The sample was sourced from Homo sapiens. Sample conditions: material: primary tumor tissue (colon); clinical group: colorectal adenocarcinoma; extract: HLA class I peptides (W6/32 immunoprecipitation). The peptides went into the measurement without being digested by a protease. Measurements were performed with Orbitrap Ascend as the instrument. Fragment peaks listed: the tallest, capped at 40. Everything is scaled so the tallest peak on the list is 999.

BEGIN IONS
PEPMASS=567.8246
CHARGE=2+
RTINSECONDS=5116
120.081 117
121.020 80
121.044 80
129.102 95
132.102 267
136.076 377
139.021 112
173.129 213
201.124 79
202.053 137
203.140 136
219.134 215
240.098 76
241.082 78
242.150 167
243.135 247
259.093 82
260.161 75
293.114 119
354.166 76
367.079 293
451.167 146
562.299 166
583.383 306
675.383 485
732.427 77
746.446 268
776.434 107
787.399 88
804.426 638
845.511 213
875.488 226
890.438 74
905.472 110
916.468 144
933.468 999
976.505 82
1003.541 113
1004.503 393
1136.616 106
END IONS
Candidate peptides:
- KLLEVYEQL [firm, 99%]
Formula: C53H87N11O16 | Monoisotopic mass: 1133.6332 Da | Precursor mass error: +1.3 ppm | Explained intensity: 26% | Bond coverage: 4 of 8 | Protein: FYVE, RhoGEF and PH domain-containing protein 3 (FGD3, Q5JSP0) | Position in protein: 350-358 | Organism: Homo sapiens | Observed mass: 1133.635 Da | Residues whose order the peaks leave open: K1-V5
Peak identities: {"132.102": "y1", "136.076": "immonium Y", "242.150": "y2-H2O", "243.135": "y2-NH3", "260.161": "y2", "583.383": "b5", "746.446": "b6", "875.488": "b7", "1003.541": "b8"}
Probable second peptide in the scan: RELYLEEAL (2+, m/z 568.30): y2 203.140, b4 562.299, b5 675.383, b6 804.426, b7 933.468, b8 1004.503